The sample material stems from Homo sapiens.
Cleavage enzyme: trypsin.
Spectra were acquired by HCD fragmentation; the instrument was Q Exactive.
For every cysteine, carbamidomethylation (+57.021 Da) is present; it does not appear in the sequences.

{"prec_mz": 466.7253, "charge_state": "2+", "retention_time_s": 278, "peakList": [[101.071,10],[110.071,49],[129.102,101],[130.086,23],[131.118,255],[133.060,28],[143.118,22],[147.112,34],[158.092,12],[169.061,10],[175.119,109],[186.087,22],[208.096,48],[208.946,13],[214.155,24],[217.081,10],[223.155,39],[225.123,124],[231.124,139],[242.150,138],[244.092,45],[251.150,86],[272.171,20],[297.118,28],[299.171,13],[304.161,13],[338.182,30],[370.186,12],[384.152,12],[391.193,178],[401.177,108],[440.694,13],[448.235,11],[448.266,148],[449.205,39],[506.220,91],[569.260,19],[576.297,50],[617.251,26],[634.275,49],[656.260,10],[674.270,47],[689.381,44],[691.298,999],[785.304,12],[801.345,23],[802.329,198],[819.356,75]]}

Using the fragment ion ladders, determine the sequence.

In neutral form, the 2+ precursor at m/z 466.7253 has a mass of 931.436 Da.

y series read C-terminus first; origin at water plus a proton (19.018):
y1 175.119: +156.101 = R
y2 304.161: +129.042 = E
y3 391.193: +87.032 = S
y4 506.220: +115.027 = D
y5 634.275: +128.055 = Q
y6 691.298: +57.023 = G
y7 819.356: +128.058 = Q
Step from the last y ion to MH+: 113.09 = L/I

Stepping through the b ions from the N-terminus, beginning from a proton (1.007):
b2 242.150: +241.143 = maybe L/I + Q; order not shown
b3 299.171: +57.021 = G

The assignment is LQGQDSER, and calculation gives its mass as 931.436 Da. The mass differences alone cannot distinguish L from I.

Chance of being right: 99%
Peak annotations: Imm-Q = 101.07, y1-NH3 = 158.09, y1 = 175.12, internal-QG = 186.09, a2 = 214.16, internal-SE = 217.08, b2-NH3 = 225.12, b2 = 242.15, internal-QD = 244.09, b3 = 299.17, y2 = 304.16, y3 = 391.19, y7-H2O++ = 401.18, y4 = 506.22, y5-NH3 = 617.25, y5 = 634.28, y6-NH3 = 674.27, y6 = 691.30, y7-H2O = 801.35, y7-NH3 = 802.33, y7 = 819.36